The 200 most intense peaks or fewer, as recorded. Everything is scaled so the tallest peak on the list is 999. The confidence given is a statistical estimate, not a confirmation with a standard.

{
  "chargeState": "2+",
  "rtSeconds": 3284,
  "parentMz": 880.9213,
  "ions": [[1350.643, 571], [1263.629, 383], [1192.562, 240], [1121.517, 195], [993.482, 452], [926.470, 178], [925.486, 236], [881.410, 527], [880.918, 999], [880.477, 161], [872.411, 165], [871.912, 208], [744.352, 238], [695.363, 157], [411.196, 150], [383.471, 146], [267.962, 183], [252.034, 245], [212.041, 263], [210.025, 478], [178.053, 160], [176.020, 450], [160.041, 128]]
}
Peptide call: SSVHSAAQQGFSAEAQR
Confidence: high
Not ruled out: nothing close
Modified residues: none; Monoisotopic mass: 1759.8238 Da; Precursor error: +2.4 ppm; Share of listed intensity explained: 52%; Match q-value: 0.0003; Neutral mass: 1759.828 Da; Residues whose order the peaks leave open: S1-V3, Q9-R17
Ion assignments: 993.482 y9, 1121.517 y10, 1192.562 y11, 1263.629 y12, 1350.643 y13, 744.352 y14++, 411.196 b4, 871.912 prec-H2O++, 880.918 prec++, 872.411 prec-H2O++ iso1

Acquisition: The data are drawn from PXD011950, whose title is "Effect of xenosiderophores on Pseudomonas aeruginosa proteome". The sample comes from Pseudomonas aeruginosa PAO1. Proteins were cut into peptides with trypsin. The mass spectrometer was Q Exactive.